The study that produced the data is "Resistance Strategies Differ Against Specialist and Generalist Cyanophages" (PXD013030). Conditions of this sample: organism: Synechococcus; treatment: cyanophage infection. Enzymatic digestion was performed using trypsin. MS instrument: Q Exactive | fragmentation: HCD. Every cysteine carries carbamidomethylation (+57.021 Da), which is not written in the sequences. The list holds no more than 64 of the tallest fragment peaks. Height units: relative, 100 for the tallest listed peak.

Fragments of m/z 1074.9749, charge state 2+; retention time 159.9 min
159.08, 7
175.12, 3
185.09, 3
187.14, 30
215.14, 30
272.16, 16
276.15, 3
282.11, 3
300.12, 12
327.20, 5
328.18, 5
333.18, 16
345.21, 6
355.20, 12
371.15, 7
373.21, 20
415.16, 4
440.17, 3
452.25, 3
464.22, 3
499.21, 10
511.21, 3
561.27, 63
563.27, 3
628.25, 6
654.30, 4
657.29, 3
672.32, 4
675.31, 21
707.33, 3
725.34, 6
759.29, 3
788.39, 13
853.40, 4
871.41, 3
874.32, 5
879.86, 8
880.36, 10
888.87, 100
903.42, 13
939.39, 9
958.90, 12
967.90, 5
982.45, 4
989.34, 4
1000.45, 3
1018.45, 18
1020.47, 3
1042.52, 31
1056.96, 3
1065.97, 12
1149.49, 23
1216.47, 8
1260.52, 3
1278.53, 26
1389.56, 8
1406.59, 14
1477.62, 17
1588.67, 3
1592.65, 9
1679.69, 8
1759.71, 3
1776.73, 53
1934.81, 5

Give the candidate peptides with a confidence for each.
TLGTPSDAQEMDDLNPSTEK
Estimated confidence: firm, 99%

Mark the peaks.
159.08: internal GT, 185.09: internal PS, 187.14: a2, 215.14: b2, 272.16: b3, 276.15: y2, 282.11: internal PSD-18, 300.12: internal PSD, 345.21: a4, 355.20: b4-18, 371.15: internal PSDA, 373.21: b4, 452.25: b5-18, 499.21: internal PSDAQ, 628.25: internal PSDAQE, 654.30: b7-18, 672.32: b7, 725.34: b8-18, 788.39: y7, 853.40: b9-18, 871.41: b9, 879.86: y16-18(2+), 880.36: y16-17(2+), 888.87: y16(2+), 903.42: y8, 939.39: y17(2+), 958.90: y18-18(2+), 967.90: y18(2+), 982.45: b10-18, 1000.45: b10, 1018.45: y9, 1065.97: precursor-18(2+), 1149.49: y10, 1260.52: y11-18, 1278.53: y11, 1389.56: y12-17, 1406.59: y12, 1477.62: y13, 1588.67: b15, 1592.65: y14, 1679.69: y15, 1759.71: y16-17, 1776.73: y16, 1934.81: y18

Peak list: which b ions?
b2, b3, b4, b7, b9, b10 and b15.

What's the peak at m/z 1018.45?
The peak at m/z 1018.45 belongs to y9, i.e. the last 9 residues (DDLNPSTEK), charge 1+.